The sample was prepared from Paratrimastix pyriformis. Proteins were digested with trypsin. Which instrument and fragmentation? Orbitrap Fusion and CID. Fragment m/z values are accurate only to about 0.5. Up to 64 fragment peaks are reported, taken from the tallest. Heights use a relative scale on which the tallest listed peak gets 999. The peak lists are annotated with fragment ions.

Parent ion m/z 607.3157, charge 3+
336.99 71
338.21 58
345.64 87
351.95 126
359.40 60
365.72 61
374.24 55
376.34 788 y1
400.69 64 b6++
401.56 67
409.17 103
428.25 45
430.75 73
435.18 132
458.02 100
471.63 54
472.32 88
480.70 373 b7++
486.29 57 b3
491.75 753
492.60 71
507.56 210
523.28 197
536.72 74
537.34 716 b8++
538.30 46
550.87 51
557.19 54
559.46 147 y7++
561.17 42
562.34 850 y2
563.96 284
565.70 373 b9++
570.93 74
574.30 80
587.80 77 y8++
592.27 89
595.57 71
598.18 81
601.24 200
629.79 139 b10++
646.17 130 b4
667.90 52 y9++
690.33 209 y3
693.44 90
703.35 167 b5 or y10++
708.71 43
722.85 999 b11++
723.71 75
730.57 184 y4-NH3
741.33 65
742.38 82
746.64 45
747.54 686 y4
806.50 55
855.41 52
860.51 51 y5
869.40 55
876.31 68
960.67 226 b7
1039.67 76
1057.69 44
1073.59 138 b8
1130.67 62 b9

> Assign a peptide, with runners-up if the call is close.
[+229.1629]-ANAC[+57.0215]GPC[+57.0215]IGQWK[+229.1629]
ID confidence: 99%

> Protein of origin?
Aconitate hydratase, mitochondrial (PAPYR_5378, A0ABQ8UQ67), residues 425 to 436 (shared; other genes: 1).